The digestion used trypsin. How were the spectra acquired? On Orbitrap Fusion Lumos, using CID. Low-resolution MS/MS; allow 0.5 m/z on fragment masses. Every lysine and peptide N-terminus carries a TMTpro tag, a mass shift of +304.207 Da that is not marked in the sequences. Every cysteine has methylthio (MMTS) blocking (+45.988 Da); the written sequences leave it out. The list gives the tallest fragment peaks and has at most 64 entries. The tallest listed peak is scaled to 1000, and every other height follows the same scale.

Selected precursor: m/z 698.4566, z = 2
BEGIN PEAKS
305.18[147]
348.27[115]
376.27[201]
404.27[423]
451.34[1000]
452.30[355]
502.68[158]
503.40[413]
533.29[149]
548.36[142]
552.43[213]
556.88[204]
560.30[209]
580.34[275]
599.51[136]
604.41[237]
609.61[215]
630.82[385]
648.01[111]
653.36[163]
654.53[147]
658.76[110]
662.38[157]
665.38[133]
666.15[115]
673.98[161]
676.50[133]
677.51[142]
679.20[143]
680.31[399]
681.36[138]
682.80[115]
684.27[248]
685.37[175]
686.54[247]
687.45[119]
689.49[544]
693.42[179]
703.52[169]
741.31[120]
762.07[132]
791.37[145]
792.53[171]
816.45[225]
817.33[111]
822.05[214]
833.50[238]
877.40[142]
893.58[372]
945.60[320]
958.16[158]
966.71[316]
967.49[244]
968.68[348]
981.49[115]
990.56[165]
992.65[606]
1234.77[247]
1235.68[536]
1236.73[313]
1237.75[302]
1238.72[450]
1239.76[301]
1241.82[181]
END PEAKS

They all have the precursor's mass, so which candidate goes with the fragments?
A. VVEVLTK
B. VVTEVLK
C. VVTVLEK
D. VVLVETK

VVTVLEK, labeled C.

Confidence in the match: 99%
Peak annotations:
- 376.27: a1
- 404.27: b1
- 451.34: y1
- 452.30: y1 iso1
- 503.40: b2
- 580.34: y2
- 604.41: b3
- 689.49: parent-H2O^2
- 693.42: y3
- 703.52: b4
- 792.53: y4
- 816.45: b5
- 817.33: b5 iso1
- 893.58: y5
- 945.60: b6
- 992.65: y6